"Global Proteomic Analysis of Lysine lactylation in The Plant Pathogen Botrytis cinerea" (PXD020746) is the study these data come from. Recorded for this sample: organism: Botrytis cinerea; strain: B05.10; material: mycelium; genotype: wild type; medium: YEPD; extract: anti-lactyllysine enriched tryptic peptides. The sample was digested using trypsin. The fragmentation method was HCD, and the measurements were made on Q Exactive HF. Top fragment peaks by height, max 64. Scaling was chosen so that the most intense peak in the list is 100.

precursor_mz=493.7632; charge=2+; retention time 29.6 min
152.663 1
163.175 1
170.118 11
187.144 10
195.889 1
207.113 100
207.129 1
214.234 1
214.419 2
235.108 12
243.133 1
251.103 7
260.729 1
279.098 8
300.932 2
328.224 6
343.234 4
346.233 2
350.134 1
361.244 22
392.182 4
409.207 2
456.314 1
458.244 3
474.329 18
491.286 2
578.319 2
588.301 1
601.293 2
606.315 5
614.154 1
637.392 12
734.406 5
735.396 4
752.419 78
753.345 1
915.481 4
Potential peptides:
* AYDYLK(+86.04)K | 85%
Matched intensity: 87%
Bond coverage: 5 of 6
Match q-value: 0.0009
Measured neutral mass: 985.512 Da
Fragment matches: a2 (207.11) | y5 (752.42) | y2 (361.24) | y3 (474.33) | y4 (637.39) | b2 (235.11) | internal-YD (279.10) | internal-YD-CO (251.10) | internal-LK(+86.04) (328.22) | internal-DYLK(+86.04) (606.32) | y5-H2O (734.41) | y5-NH3 (735.40) | internal-DYL (392.18) | y6 (915.48) | y2-H2O (343.23) | y6++ (458.24) | internal-YLK(+86.04) (491.29) | b3 (350.13) | y3-H2O (456.31)